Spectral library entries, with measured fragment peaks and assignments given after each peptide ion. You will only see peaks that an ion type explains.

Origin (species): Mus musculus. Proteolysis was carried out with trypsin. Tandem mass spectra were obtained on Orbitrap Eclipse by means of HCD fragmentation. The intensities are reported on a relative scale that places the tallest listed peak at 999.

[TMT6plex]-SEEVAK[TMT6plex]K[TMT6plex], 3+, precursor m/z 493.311
230.170 / 999 = intact tag
575.288 / 305 = b(3)
376.276 / 284 = y(1)
446.244 / 124 = b(2)
317.202 / 97 = b(1)
547.292 / 86 = a(3)
418.250 / 85 = a(2)
289.207 / 71 = a(1)
452.323 / 67 = y(4)++
745.393 / 57 = b(5)
516.845 / 56 = y(5)++
Match confidence: probable

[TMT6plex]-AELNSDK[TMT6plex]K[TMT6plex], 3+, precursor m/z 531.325
230.170 / 999 = intact tag
430.250 / 253 = b(2)
376.276 / 222 = y(1)
859.435 / 166 = b(6)
301.207 / 144 = b(1)
367.270 / 131 = y(2)++
273.212 / 127 = a(1)
402.255 / 104 = a(2)
657.377 / 85 = b(4)
543.334 / 83 = b(3)
515.339 / 48 = a(3)
646.385 / 31 = y(7)++
Match confidence: confident

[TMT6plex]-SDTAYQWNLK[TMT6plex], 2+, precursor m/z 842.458
230.170 / 999 = intact tag
376.275 / 306 = y(1)
432.229 / 164 = b(2)
604.313 / 157 = b(4)
895.434 / 87 = b(6)
767.375 / 87 = b(5)
136.076 / 78 = Imm-Y
533.276 / 74 = b(3)
489.359 / 68 = y(2)
576.318 / 62 = y(7)++
317.202 / 61 = b(1)
289.207 / 44 = a(1)
603.402 / 43 = y(3)
739.380 / 42 = a(5)
505.281 / 36 = a(3)
Match confidence: confident

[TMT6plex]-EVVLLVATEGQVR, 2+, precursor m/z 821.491
230.170 / 999 = intact tag
359.213 / 378 = b(1)
458.281 / 293 = b(2)
175.119 / 268 = y(1)
331.218 / 205 = a(1)
670.433 / 200 = b(4)
557.349 / 197 = b(3)
783.517 / 113 = b(5)
430.286 / 112 = a(2)
459.267 / 70 = y(4)
158.092 / 65 = y(1)-NH3
859.459 / 55 = y(8)
1085.631 / 53 = y(10)
Match confidence: confident

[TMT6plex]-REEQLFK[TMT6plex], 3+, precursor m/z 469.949
376.276 / 999 = y(1)
523.344 / 967 = y(2)
230.170 / 855 = intact tag
120.081 / 569 = Imm-F
627.329 / 416 = b(3)-NH3
644.356 / 388 = b(3)
498.287 / 360 = b(2)-NH3
322.682 / 326 = b(3)++
755.388 / 300 = b(4)-NH3
386.711 / 298 = b(4)++
636.428 / 195 = y(3)
772.415 / 193 = b(4)
193.639 / 158 = b(1)++
258.160 / 96 = b(2)++
868.472 / 82 = b(5)-NH3
Match confidence: confident